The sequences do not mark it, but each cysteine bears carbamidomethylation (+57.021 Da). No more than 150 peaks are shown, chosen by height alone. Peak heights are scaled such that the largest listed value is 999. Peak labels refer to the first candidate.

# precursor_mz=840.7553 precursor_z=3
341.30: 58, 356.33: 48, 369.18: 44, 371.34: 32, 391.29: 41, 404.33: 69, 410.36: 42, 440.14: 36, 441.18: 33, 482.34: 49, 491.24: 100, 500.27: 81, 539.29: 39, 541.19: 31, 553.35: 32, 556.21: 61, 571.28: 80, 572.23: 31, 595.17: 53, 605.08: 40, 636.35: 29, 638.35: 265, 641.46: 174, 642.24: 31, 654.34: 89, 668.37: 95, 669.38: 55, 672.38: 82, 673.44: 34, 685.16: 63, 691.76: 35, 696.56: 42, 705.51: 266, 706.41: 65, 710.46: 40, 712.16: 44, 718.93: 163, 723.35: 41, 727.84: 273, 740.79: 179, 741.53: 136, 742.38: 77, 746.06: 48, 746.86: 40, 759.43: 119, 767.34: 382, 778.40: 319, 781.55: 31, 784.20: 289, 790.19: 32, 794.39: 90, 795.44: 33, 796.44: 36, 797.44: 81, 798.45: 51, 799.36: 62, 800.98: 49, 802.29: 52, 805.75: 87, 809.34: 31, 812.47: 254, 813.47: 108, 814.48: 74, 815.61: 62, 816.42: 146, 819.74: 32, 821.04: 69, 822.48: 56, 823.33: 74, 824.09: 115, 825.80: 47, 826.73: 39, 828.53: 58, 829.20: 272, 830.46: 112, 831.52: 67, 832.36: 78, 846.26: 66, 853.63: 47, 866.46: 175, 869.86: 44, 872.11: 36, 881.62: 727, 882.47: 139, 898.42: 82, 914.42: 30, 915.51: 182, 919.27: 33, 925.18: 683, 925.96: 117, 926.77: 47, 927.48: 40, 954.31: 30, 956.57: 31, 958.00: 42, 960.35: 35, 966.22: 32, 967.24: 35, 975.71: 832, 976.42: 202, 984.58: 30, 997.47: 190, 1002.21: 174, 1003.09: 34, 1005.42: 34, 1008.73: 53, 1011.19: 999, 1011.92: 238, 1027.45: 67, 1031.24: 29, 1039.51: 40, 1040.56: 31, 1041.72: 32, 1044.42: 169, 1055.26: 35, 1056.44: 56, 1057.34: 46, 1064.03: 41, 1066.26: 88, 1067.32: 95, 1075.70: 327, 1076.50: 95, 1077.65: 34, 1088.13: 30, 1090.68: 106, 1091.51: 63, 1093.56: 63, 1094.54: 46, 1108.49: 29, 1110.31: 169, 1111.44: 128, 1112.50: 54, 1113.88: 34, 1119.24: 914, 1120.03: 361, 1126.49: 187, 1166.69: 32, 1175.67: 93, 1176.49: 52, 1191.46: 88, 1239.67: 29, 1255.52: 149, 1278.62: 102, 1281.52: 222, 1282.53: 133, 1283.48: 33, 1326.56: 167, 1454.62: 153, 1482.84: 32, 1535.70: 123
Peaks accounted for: y3 391.29 | y5 668.37 | y10 1281.52 | y10^2 641.46 | y11^2 705.51 | y15^2 881.62 | y16^2 925.18 | y17^2 975.71 | y18^2 1011.19 | y19^2 1075.70 | y20^2 1119.24 | y21^2 1175.67 | y21^3 784.20 | b4 371.34 | b5 500.27 | b6 571.28 | b7 672.38 | b8 759.43 | b9 830.46 | b10 927.48 | b13 1239.67 | y18-H2O^2 1002.21 | b7-H2O 654.34 | b9-H2O 812.47 | y6 or y13^2 797.44 | b6 13C 572.23 | b7 13C 673.44 | b9-H2O 13C 813.47 | b9 13C 831.52 | y10 13C 1282.53
Shortlist:
* GLISEATSAPLAKPEEEEYNPFK	high
Chemical formula: C113H174N26O39 | Precursor error: +0.4 ppm | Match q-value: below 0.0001 | Precursor neutral mass: 2519.244 Da

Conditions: Biological source: Magallana gigas. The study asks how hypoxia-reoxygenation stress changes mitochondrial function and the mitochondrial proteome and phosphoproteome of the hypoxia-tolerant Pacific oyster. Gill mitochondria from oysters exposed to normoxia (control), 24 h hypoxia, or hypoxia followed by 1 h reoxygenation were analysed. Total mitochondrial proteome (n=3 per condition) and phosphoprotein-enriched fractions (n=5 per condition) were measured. Digested with trypsin. Fragment m/z values are accurate only to about 0.5.